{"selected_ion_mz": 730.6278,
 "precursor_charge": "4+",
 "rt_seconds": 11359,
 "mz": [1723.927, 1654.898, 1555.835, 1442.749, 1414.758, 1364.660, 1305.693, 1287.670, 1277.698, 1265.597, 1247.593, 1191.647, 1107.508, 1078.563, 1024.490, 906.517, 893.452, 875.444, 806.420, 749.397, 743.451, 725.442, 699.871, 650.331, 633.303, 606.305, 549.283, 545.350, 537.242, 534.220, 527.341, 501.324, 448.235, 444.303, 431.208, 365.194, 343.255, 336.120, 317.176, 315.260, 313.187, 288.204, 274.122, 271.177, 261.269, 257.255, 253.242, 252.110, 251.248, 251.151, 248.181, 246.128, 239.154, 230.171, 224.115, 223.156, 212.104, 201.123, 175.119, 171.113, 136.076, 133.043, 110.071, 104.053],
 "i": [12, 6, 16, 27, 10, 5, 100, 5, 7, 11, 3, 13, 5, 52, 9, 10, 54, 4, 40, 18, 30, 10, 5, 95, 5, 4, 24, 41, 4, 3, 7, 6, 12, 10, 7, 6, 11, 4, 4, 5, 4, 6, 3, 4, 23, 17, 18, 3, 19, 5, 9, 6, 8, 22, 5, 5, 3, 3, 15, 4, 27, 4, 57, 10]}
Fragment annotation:
mz,ion
175.119,y1 +R
288.204,y2 +L
448.235,y3 +C[Carbamidomethyl]
549.283,y4 +T
650.331,y5 +T
749.397,y6 +V
806.420,y7 +G
893.452,y8 +S
1024.490,y9 +M
1265.597,y12 +S[Dehydrated]AT
633.303,y12^2
1364.660,y13 +V
343.255,b1 +[TMT6plex]-L
444.303,b2 +T
545.350,b3 +T
743.451,b5 +PT
906.517,b6 +Y
1078.563,b8 +GD
1191.647,b9 +L
1305.693,b10 +N
1442.749,b11 +H
1555.835,b12 +L
1654.898,b13 +V
1723.927,b14 +S[Dehydrated]
271.177,y2-NH3
431.208,y3-NH3
875.444,y8-H2O
1247.593,y12-H2O
527.341,b3-H2O
725.442,b5-H2O
1287.670,b10-H2O
315.260,a1
1277.698,a10
1414.758,a11
201.123,internal VT
223.156,internal HL-CO
224.115,internal NH-CO
246.128,internal C[Carbamidomethyl]L-CO
251.151,internal HL
252.110,internal NH
274.122,internal C[Carbamidomethyl]L
336.120,internal YGD
365.194,internal LNH
534.220,internal PTYGD
104.053,imm. M
110.071,imm. H
133.043,imm. C(cam)
136.076,imm. Y
230.171,tag ion
Peptide call: [TMT6plex]-LTTPTYGDLNHLVS[Dehydrated]ATMSGVTTC[Carbamidomethyl]LR
Certainty: 65%
Alternatives: [TMT6plex]-LTTPTYGDLNHLVSAT[Dehydrated]MSGVTTC[Carbamidomethyl]LR (25%)
Neutral mass: 2918.482 Da

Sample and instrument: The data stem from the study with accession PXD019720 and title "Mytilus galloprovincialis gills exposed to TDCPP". Organism of origin: Mytilus galloprovincialis. Recorded for this sample: run type: fraction series; material: gills; mixed conditions: control, solvent control (acetone) and TDCPP 10 µg/L at 7 and 28 days; extract: high pH reversed-phase peptide fraction; fraction: fraction 8. Digestion enzyme: trypsin. For these measurements the instrument was LTQ Orbitrap Elite.